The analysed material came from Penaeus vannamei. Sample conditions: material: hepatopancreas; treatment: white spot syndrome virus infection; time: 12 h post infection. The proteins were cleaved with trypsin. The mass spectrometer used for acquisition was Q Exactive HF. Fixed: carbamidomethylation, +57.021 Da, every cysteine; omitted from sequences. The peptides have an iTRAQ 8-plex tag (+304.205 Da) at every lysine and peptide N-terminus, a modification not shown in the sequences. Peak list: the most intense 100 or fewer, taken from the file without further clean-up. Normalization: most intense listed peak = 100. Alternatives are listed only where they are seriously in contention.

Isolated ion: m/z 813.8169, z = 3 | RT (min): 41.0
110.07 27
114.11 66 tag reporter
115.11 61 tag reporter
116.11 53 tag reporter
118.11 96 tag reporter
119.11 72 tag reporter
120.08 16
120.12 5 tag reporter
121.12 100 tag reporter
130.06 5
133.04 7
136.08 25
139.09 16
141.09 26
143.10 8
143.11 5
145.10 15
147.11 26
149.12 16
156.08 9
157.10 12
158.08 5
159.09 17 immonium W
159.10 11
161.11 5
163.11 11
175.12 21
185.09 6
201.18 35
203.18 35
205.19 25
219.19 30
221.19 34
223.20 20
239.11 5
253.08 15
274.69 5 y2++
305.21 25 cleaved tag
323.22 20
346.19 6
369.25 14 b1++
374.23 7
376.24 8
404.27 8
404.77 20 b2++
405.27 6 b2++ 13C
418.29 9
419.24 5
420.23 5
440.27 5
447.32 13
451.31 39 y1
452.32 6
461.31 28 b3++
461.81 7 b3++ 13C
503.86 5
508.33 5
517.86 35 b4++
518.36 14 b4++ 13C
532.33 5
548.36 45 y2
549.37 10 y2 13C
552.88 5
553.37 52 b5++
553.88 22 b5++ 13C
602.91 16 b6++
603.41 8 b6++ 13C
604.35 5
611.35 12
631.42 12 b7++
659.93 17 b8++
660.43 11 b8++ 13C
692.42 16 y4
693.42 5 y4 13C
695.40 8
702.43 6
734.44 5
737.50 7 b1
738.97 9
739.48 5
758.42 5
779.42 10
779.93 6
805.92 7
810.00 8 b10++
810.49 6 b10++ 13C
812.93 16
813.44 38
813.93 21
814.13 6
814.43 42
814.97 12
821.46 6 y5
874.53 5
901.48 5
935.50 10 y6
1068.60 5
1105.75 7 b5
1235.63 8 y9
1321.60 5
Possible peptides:
1) KAILAVGGWNEGSPK - near certain, 99%
Molecular formula: C90[13C]21H183N28[15N]3O29 | Monoisotopic mass: 2438.4414 Da | Backbone bonds with an ion: 13 of 14 | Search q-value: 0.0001 | Cleavage: one end was not made by the enzyme | Residues the ladder does not order: G12-S13